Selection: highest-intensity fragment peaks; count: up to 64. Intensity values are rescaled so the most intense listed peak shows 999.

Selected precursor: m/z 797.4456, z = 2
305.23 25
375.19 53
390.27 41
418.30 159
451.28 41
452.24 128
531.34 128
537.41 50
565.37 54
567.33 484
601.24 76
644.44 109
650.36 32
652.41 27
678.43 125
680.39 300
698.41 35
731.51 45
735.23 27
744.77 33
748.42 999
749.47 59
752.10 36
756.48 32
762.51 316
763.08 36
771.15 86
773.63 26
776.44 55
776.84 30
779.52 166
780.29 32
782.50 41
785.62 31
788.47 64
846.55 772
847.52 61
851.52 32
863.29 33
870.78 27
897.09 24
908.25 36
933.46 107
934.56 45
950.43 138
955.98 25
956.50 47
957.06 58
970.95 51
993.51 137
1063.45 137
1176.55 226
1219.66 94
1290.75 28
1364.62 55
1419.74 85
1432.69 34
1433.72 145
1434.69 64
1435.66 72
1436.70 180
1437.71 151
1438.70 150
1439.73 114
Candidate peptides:
#1 [TMTpro]-LLLSDFPEAER (confident)
PTMs: a TMTpro tag on the N-terminus | Calculated monoisotopic mass: 1592.8735 Da | Mass error: +2.0 ppm | Bonds covered: 9 of 10 | Taxon: Streptomyces formicae | Observed mass: 1592.877 Da
Ion assignments:
m/z 375.19: y3
m/z 390.27: a1
m/z 418.30: b1
m/z 531.34: b2
m/z 601.24: y5
m/z 644.44: b3
m/z 731.51: b4
m/z 748.42: y6
m/z 749.47: y6 isotope
m/z 788.47: p-H2O(2+)
m/z 846.55: b5
m/z 847.52: b5 isotope
m/z 863.29: y7
m/z 933.46: y8-NH3
m/z 934.56: y8-NH3 isotope
m/z 950.43: y8
m/z 993.51: b6
m/z 1063.45: y9
m/z 1176.55: y10
m/z 1219.66: b8
m/z 1290.75: b9
m/z 1419.74: b10

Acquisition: Biological source: Streptomyces formicae. Sample details: material: whole-cell biomass; medium: SFM agar; time: 5 days growth. Peptides were produced with trypsin as the protease. The mass spectrometer used was Orbitrap Eclipse, with CID as the fragmentation method. MS2 resolution: low (0.5 m/z tolerance).